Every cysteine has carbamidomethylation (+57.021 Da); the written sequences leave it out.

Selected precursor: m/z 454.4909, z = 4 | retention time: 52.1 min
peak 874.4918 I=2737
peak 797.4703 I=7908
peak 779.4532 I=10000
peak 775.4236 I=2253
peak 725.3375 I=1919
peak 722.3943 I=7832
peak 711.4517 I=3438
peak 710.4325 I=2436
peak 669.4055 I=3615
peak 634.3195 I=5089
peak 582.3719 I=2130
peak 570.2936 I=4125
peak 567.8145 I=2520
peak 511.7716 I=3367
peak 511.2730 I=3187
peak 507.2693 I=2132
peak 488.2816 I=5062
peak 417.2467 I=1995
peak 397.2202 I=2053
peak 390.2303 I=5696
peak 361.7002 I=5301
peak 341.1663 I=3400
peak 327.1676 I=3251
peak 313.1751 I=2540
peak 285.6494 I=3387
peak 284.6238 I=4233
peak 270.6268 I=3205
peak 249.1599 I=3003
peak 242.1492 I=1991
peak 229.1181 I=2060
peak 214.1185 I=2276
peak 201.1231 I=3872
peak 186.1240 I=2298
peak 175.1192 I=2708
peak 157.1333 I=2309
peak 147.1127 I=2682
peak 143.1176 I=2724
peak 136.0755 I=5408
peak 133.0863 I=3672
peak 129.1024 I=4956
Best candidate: NRHCLLDIAPHAIER [99%]
Mods: only the fixed ones; Elemental formula: C77H127N27O22S; Calculated monoisotopic mass: 1813.9370 Da; Error: -1.4 ppm; Matched intensity: 32%; Bond coverage: 9 of 14; Taxon: Homo sapiens; Residues whose order the peaks leave open: N1-C4, D7-I8, I13-E14
Explained peaks: 175.1192 -> y1, 284.6238 -> b4(2+), 313.1751 -> y5(2+), 341.1663 -> b5(2+), 361.7002 -> y6(2+), 397.2202 -> y7(2+), 417.2467 -> y3, 488.2816 -> y4, 511.2730 -> y9(2+), 511.7716 -> y9(2+)+i, 567.8145 -> y10(2+), 722.3943 -> y6, 775.4236 -> y7-H2O

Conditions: Biological source: Homo sapiens. Sample details: strain: U2OS; treatment: untreated; time: 0 h; extract: His10-SUMO-2 conjugate purification (denaturing). The digest was prepared with trypsin. Fragment ions were generated by HCD.